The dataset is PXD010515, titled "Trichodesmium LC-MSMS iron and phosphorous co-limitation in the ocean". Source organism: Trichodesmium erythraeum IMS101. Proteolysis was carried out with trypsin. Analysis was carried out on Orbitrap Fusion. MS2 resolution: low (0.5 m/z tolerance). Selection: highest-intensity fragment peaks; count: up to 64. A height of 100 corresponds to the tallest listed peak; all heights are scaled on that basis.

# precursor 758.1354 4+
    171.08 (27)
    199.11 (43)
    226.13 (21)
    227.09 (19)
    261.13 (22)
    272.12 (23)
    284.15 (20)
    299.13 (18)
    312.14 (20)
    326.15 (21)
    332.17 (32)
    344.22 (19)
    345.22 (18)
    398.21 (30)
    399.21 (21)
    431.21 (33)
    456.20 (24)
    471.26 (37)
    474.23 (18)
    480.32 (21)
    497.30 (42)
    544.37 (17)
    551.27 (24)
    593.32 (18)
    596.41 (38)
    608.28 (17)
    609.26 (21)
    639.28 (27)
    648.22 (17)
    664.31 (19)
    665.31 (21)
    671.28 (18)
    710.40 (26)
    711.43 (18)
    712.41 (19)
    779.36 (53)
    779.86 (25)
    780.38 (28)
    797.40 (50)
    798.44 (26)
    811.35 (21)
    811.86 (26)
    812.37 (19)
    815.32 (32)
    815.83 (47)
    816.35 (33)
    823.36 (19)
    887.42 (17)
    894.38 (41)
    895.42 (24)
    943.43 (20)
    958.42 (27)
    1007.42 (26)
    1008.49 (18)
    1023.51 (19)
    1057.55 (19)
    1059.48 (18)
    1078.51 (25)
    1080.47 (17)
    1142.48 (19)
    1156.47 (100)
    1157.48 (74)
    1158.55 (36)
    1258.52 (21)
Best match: KGIVVVNSPEGNTIAAAEHALAM(ox)M(ox)LSMSR
Confidence: 0.60
Not ruled out: KGIVVVNSPEGNTIAAAEHALAMM(ox)LSM(ox)SR (confidence 0.25); KGIVVVNSPEGNTIAAAEHALAM(ox)MLSM(ox)SR (confidence 0.15)
From protein: D-3-phosphoglycerate dehydrogenase (Tery_4196, Q10X24)
Precursor neutral mass: 3028.512 Da
Matched peaks for the first candidate: {"299.13": "b3", "398.21": "b4", "480.32": "b5-NH3 or y4", "497.30": "b5", "593.32": "y5", "596.41": "b6", "710.40": "b7", "779.36": "b8-H2O", "797.40": "b8", "798.44": "b8+i", "811.35": "y15²⁺ or b17²⁺", "887.42": "y7", "894.38": "b9", "895.42": "b9+i", "958.42": "y8", "1023.51": "b10", "1059.48": "y20-H2O²⁺", "1080.47": "b11", "1142.48": "y10"}